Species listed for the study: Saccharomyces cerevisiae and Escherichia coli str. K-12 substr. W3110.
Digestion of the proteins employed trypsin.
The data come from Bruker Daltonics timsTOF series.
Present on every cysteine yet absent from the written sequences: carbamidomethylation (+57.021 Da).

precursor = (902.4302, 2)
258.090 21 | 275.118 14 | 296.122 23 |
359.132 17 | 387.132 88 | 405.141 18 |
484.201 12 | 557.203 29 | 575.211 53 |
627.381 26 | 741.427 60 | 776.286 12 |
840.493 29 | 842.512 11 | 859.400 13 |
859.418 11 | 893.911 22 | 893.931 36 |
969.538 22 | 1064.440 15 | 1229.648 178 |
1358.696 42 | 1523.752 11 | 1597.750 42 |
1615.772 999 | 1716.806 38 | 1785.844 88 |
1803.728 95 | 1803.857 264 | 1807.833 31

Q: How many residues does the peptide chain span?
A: The peptide has 15 residues.

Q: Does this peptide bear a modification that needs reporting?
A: No, nothing to report.

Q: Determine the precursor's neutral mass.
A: Neutral mass: 1802.846 Da; formula: (m/z − 1.00728) × 2.

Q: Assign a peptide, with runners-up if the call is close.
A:
1) STPCEPYEVNPILER, probability 0.99

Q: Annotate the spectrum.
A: {"int. PC": 258.09, "int. PCE": 387.13, "b5-H2O+": 557.20, "b5+": 575.21, "y5+": 627.38, "y6+": 741.43, "int. PCEPYE": 776.29, "y7+": 840.49, "p-NH3++": 893.91, "y8+": 969.54, "y10+": 1229.65, "y11+": 1358.70, "y13-H2O+": 1597.75, "y13+": 1615.77, "y14+": 1716.81, "p+": 1803.86}